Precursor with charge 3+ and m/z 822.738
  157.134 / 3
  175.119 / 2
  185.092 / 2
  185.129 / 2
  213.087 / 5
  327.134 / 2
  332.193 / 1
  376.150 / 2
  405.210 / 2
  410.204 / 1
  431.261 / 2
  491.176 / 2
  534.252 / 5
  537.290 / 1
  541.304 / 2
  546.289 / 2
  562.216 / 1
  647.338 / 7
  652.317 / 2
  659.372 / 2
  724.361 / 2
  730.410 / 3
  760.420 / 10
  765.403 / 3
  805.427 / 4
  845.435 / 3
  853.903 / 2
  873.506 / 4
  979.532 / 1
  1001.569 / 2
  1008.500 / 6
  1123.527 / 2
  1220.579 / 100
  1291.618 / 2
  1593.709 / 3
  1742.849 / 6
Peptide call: AKDPPQSPPDSESEQLLLETER (prob. 0.90)
Molecular formula: C104H168N28O41
Share of listed intensity explained: 23%
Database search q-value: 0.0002
Residues the ladder does not order: A1-S7, P8-E14, T20-E21
Assigned peaks: y(1) = 175.119, y(3) = 405.210, y(4) = 534.252, y(5) = 647.338, y(6) = 760.420, y(7) = 873.506, y(8) = 1001.569, y(15) = 1742.849, b(7) = 724.361, b(15) = 1593.709, b(16)^2 = 853.903, int. PPQS = 410.204

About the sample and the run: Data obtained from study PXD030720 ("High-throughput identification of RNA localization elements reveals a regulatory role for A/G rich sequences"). organism=Mus musculus. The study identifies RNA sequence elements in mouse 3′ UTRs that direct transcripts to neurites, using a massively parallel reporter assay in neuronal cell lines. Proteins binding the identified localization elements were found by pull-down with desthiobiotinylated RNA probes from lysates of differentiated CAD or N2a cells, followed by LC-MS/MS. Conditions of this sample: material: RNA pull-down eluate from differentiated neuronal cell lysate; extract: desthiobiotinylated RNA affinity purification. The digesting enzyme was trypsin. For these measurements the instrument was Q Exactive HF. The peak lists were processed by MaxQuant, which moves fragments of known charge to their 1+ m/z.